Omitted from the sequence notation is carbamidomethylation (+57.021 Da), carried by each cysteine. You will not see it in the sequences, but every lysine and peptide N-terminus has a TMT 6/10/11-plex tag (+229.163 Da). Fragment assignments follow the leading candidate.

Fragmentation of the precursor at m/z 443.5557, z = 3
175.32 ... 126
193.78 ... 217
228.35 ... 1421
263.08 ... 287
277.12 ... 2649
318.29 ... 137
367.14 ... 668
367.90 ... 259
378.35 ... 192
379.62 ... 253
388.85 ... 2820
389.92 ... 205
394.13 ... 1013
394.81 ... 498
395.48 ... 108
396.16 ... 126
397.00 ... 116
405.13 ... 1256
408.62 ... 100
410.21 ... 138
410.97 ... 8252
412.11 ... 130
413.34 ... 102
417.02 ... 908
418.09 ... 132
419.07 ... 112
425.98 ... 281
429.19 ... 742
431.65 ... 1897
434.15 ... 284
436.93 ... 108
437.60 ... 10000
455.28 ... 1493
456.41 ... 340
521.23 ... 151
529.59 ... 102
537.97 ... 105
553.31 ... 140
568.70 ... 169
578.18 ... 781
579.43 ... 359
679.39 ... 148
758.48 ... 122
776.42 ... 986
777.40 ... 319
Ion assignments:
b1^2 193.78
b2-H3PO4^2 228.35
b2^2 or b3-H3PO4^2 277.12
y8-H2O^2 379.62
y8^2 388.85
b5^2 405.13
prec-H3PO4^3 410.97
y4-NH3 417.02
y4-NH3 M+1 418.09
y4 434.15
prec-H2O^3 437.60
b2-H3PO4 455.28
b2-H3PO4 M+1 456.41
y6 578.18
y8 776.42
y8 M+1 777.40
Assignment: RS(ph)PTGSTASR (very high)
Elemental formula: C47[13C]4H91N17[15N]O21P | Calculated monoisotopic mass: 1327.6448 Da | Mass error: +0.3 ppm | Matched intensity: 79% | Bonds covered: 5 of 9 | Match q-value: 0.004 | Organism: Mus musculus

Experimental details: Species of origin: Mus musculus. Conditions of this sample: material: striatum; treatment: L-DOPA; extract: phosphopeptide enrichment (Fe-NTA). Digest: trypsin. Peptides were fragmented with CID and the spectra were recorded on Orbitrap Fusion. Expect fragment mass errors of up to 0.5 m/z.